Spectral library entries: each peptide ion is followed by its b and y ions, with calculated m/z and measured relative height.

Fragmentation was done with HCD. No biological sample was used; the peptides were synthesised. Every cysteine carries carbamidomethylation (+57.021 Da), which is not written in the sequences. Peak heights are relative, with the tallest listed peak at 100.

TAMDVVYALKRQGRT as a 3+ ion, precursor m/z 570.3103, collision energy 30
120.066 2 (y1)
173.092 34 (b2)
304.133 2 (b3)
309.178 1 (y5++)
333.188 1 (y3)
373.225 1 (y6++)
419.159 5 (b4)
429.767 1 (y7++)
461.247 1 (y4)
465.286 3 (y8++)
518.228 1 (b5)
546.817 18 (y9++)
596.352 35 (y10++)
617.296 1 (b6)
645.886 30 (y11++)
688.871 1 (b12++)
703.399 67 (y12++)
768.919 100 (y13++)
795.433 1 (b14++)
804.438 15 (y14++)

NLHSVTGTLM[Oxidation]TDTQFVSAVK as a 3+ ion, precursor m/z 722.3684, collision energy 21
147.113 54 (y1)
228.134 4 (b2)
246.181 19 (y2)
317.218 20 (y3)
365.193 9 (b3)
389.727 3 (y7++)
404.250 71 (y4)
405.709 11 (b8++)
440.250 13 (y8++)
452.225 2 (b4)
462.251 39 (b9++)
497.764 2 (y9++)
503.319 27 (y5)
535.769 87 (b10++)
548.288 25 (y10++)
551.294 14 (b5)
586.292 25 (b11++)
621.805 68 (y11++)
643.806 31 (b12++)
650.387 50 (y6)
652.341 16 (b6)
678.347 27 (y12++)
694.330 35 (b13++)
709.363 8 (b7)
728.871 4 (y13++)
757.382 4 (y14++)
758.359 21 (b14++)
778.446 36 (y7)
807.906 6 (y15++)
810.410 46 (b8)
831.893 25 (b15++)
879.493 59 (y8)
881.427 20 (b16++)
923.495 38 (b9)
924.943 7 (b17++)
960.462 10 (b18++)
969.485 4 (y18++)
994.520 55 (y9)
1009.996 19 (b19++)
1070.530 17 (b10)
1095.568 100 (y10)
1171.578 3 (b11)
1242.604 35 (y11)
1286.604 4 (b12)

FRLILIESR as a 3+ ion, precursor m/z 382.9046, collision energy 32
175.119 100 (y1)
262.151 72 (y2)
304.177 35 (b2)
391.194 97 (y3)
417.261 42 (b3)
504.278 78 (y4)
530.345 81 (b4)
643.429 55 (b5)

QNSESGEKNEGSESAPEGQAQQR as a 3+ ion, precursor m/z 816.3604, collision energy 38
175.119 9 (y1)
243.109 13 (b2)
303.178 4 (y2)
330.141 3 (b3)
431.236 6 (y3)
457.228 22 (y8++)
459.183 1 (b4)
502.273 10 (y4)
624.260 2 (b12++)
630.332 4 (y5)
687.353 40 (y6)
732.298 4 (b14++)
816.396 23 (y7)
913.449 100 (y8)
984.486 11 (y9)
1071.518 11 (y10)
1103.460 2 (b10)
1200.560 3 (y11)
1287.592 2 (y12)
1344.614 4 (y13)
1473.656 2 (y14)
1587.699 2 (y15)

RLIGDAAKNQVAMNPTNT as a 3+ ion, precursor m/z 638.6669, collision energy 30
120.066 23 (y1)
234.108 36 (y2)
383.277 8 (b3)
432.209 25 (y4)
470.272 8 (b9++)
534.301 26 (b10++)
555.325 25 (b5)
583.836 26 (b11++)
619.354 40 (b12++)
626.362 13 (b6)
684.874 38 (b13++)
697.399 36 (b7)
741.896 100 (b14++)
790.422 12 (b15++)
825.494 6 (b8)
840.946 26 (b16++)

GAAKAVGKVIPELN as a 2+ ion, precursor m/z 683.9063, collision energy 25
129.066 1 (b2)
133.061 7 (y1)
200.103 2 (b3)
246.145 12 (y2)
328.198 7 (b4)
342.214 1 (b8++)
375.187 1 (y3)
399.235 15 (b5)
448.290 1 (b10++)
472.240 100 (y4)
496.816 3 (b11++)
498.303 18 (b6)
555.325 3 (b7)
561.338 29 (b12++)
584.358 8 (y11++)
585.324 8 (y5)
617.880 62 (b13++)
619.877 5 (y12++)
655.396 1 (y13++)
782.488 8 (b9)
812.488 1 (y7)
869.509 12 (y8)
895.572 60 (b10)
968.578 9 (y9)
992.625 1 (b11)
1039.615 12 (y10)
1121.668 4 (b12)
1167.710 1 (y11)
1234.752 2 (b13)

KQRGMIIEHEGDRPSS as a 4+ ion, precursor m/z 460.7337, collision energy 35
106.050 14 (y1)
193.082 3 (y2)
290.135 13 (y3)
357.708 7 (b6++)
365.203 9 (b9+++)
408.217 6 (b10+++)
414.250 12 (b7++)
442.696 40 (y8++)
446.236 14 (y4)
478.771 15 (b8++)
507.218 9 (y9++)
547.300 16 (b9++)
561.263 10 (y5)
563.760 11 (y10++)
571.278 71 (y15+++)
618.284 100 (y6)
620.302 12 (y11++)
747.327 71 (y7)
884.386 11 (y8)
956.535 6 (b8)
1013.428 4 (y9)

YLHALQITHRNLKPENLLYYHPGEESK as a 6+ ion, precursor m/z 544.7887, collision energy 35
147.113 16 (y1)
234.145 23 (y2)
277.155 9 (b2)
299.671 2 (b5++)
323.656 22 (y6++)
363.187 7 (y3)
392.185 7 (y7++)
414.214 26 (b3)
473.717 3 (y8++)
485.251 15 (b4)
492.230 5 (y4)
549.251 22 (y5)
555.249 7 (y9++)
598.335 11 (b5)
611.791 5 (y10++)
646.304 100 (y6)
674.368 2 (b11++)
681.381 3 (b17+++)
725.354 2 (y12++)
726.393 6 (b6)
730.910 3 (b12++)
783.363 11 (y7)
946.427 7 (y8)
965.026 2 (b16++)
1021.568 3 (b17++)
1109.490 5 (y9)
1222.574 3 (y10)